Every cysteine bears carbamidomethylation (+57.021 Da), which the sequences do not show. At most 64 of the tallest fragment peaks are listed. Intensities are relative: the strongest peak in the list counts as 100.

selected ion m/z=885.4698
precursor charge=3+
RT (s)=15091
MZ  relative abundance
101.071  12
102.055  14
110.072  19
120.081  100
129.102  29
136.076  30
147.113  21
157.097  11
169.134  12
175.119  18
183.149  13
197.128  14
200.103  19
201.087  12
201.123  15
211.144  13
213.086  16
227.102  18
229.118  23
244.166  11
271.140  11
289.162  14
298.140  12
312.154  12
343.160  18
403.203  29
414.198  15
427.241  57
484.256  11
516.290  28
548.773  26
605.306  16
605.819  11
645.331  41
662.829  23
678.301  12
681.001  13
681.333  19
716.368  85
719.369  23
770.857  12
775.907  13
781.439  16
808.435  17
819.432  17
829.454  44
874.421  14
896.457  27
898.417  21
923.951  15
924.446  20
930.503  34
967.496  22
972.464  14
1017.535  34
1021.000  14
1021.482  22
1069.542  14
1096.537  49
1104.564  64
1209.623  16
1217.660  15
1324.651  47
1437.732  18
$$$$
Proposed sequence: [Carbamyl]-GGLRPGSLDAEIDLLSSTLAELNGGR - very high
Modifications: carbamylation on the N-terminus
Molecular formula: C111H188N34O41
Calculated mass: 2653.3671 Da
Error: +7.7 ppm
Matched intensity: 56%
Protein match: Thyroid receptor-interacting protein 6 (TRIP6, Q15654)
Position in protein: 86-111
Fragment ions: 102.06: immonium E | 175.12: y1 | 201.09: internal AE | 201.12: internal SL | 229.12: internal LD | 271.14: b3 | 289.16: y3 | 403.20: y4 | 414.20: internal ELNG | 427.24: b4 | 484.26: b10++ | 516.29: y5 | 548.77: b11++ | 645.33: y6 | 662.83: b13++ | 716.37: y7 | 719.37: b14++ | 775.91: b15++ | 819.43: b16++ | 829.45: y8 | 896.46: b9 | 930.50: y9 | 967.50: b10 | 1017.54: y10 | 1096.54: b11 | 1104.56: y11 | 1209.62: b12 | 1324.65: b13 | 1437.73: b14

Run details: Sample from Homo sapiens. Peptides were generated by digestion with trypsin. The fragments were produced by HCD.